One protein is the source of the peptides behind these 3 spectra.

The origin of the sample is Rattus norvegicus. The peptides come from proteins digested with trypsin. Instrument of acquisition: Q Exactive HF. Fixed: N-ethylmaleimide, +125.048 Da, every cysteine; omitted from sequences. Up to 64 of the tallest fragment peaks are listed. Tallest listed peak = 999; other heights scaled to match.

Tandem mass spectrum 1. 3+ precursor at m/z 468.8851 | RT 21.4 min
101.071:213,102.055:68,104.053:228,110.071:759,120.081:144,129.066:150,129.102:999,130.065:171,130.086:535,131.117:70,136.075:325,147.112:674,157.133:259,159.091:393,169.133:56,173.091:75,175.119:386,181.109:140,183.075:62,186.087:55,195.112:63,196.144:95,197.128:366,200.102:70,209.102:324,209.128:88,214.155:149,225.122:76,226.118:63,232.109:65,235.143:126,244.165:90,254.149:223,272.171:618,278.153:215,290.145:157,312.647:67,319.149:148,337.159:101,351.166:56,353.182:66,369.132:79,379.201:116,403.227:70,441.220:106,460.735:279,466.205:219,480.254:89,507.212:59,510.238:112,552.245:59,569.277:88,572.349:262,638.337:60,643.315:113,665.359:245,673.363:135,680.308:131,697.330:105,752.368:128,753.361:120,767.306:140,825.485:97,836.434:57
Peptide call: HAQEWDKMTMK
Probability: 99%
Other candidates: none found
Fragment annotation:
101.071	immonium Q
102.055	immonium E
104.053	immonium M
110.071	immonium H
129.102	y(1)-H2O
130.086	y(1)-NH3
147.112	y(1)
159.091	immonium W
181.109	a(2)
209.102	b(2)
278.153	y(2)
319.149	b(3)-H2O
337.159	b(3)
379.201	y(3)
466.205	b(4)
510.238	y(4)
638.337	y(5)
753.361	y(6)
767.306	b(6)

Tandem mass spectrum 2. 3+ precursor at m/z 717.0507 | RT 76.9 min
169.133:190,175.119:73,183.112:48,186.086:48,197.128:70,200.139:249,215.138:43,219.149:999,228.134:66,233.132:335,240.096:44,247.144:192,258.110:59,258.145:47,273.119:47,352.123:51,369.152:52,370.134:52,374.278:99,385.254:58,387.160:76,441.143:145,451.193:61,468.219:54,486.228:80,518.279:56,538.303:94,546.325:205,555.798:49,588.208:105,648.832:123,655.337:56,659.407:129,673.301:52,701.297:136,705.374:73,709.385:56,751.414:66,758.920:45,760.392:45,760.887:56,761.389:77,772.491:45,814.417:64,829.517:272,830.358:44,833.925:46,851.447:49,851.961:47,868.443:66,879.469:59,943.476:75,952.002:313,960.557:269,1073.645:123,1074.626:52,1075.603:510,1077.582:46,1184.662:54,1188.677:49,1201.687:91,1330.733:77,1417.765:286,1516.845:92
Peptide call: FVGGSGQVSEQIMGLLGDKVK
Probability: 99%
Other candidates: none found
Fragment annotation:
186.086	int. GQ
200.139	int. QV-CO
219.149	a(2)
228.134	int. QV
240.096	int. EQ-H2O
247.144	b(2)
258.110	int. EQ
273.119	int. SGQ
374.278	y(3)
546.325	y(5)
659.407	y(6)
709.385	y(13)^2
758.920	y(14)^2
772.491	y(7)
829.517	y(8)
851.447	y(16)^2
943.476	b(19)-H2O^2
952.002	y(19)^2
960.557	y(9)
1073.645	y(10)
1184.662	y(11)-NH3
1201.687	y(11)
1330.733	y(12)
1417.765	y(13)
1516.845	y(14)

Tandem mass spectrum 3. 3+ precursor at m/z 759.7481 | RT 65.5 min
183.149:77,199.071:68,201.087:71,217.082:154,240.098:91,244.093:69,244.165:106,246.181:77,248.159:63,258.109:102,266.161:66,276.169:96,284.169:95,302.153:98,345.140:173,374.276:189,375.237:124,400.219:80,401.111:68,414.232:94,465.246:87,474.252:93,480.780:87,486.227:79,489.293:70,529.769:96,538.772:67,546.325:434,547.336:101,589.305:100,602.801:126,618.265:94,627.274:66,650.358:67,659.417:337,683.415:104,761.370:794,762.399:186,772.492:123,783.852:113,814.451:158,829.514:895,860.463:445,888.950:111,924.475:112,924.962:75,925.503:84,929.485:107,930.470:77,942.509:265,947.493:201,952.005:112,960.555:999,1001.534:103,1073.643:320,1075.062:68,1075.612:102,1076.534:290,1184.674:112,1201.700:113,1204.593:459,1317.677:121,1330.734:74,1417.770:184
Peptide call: KFVGGSGQVSEQIMGLLGDKVK
Probability: 99%
Other candidates: none found
Fragment annotation:
199.071	int. SE-H2O
217.082	int. SE
240.098	int. EQ-H2O
246.181	y(2)
258.109	int. EQ
276.169	b(2)
302.153	int. IMG
345.140	int. SEQ
374.276	y(3)
375.237	b(3)
400.219	int. GDKV
414.232	int. LGDK
465.246	b(10)-H2O^2
474.252	b(10)^2
480.780	y(9)^2
529.769	b(11)-H2O^2
538.772	b(11)^2
546.325	y(5)
602.801	b(12)^2
772.492	y(7)
829.514	y(8)
860.463	b(9)
929.485	b(10)-H2O
930.470	b(10)-NH3
947.493	b(10)
952.005	y(19)^2
960.555	y(9)
1001.534	y(20)^2
1073.643	y(10)
1075.062	y(21)^2
1076.534	b(11)
1184.674	y(11)-NH3
1201.700	y(11)
1204.593	b(12)
1317.677	b(13)
1330.734	y(12)
1417.770	y(13)

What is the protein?
Amine oxidase [flavin-containing] A (Maoa, P21396).

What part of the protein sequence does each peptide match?
HAQEWDKMTMK (148-158), KFVGGSGQVSEQIMGLLGDKVK (218-239), FVGGSGQVSEQIMGLLGDKVK (219-239).

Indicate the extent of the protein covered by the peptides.
The sequence coverage is 33 of 526 residues, equal to 6%.